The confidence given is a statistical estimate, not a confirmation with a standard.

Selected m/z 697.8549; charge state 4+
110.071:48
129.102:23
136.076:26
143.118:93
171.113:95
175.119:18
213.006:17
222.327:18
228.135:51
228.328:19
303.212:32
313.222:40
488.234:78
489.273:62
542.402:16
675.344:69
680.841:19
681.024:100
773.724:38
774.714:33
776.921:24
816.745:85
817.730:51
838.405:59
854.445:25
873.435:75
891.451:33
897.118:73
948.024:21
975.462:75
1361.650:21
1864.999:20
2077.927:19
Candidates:
1. VAGIEYDPNRSSNIALIHYADGEKR [99%]
Elemental formula: C121H190N36O40 | Calculated mass: 2787.3940 Da | Precursor error: -1.3 ppm | Explained intensity: 75% | Cleavages seen: 12 of 24 | Taxon: Eubacterium maltosivorans
Labelled peaks:
Imm-H: 110.071
Imm-Y: 136.076
a2: 143.118
b2: 171.113
y1: 175.119
b3: 228.135
y2: 303.212
y8^2+: 488.234
y4: 489.273
y6: 675.344
y18^3+: 681.024
y20^3+: 773.724
y21^3+: 816.745
y7: 838.405
y22^3+: 854.445
y23^3+: 873.435
y24^3+: 897.118
y8: 975.462

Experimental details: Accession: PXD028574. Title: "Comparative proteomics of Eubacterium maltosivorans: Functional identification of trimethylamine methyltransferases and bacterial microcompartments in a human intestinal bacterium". The analysed material came from Eubacterium maltosivorans. Cell pellets were sonicated, reduced (DTT), denatured (urea), alkylated (acrylamide), cleaned up by PAC on speedbeads, trypsin-digested overnight; peptides analysed by nanoLC-MS/MS on an Orbitrap Exploris 480. Conditions of this sample: material: cells; medium: basal medium with 2.5 g/L peptone and 2.5 g/L yeast extract; time: late exponential phase. Enzyme: trypsin. MS2 spectra: HCD, acquired on Orbitrap Exploris 480.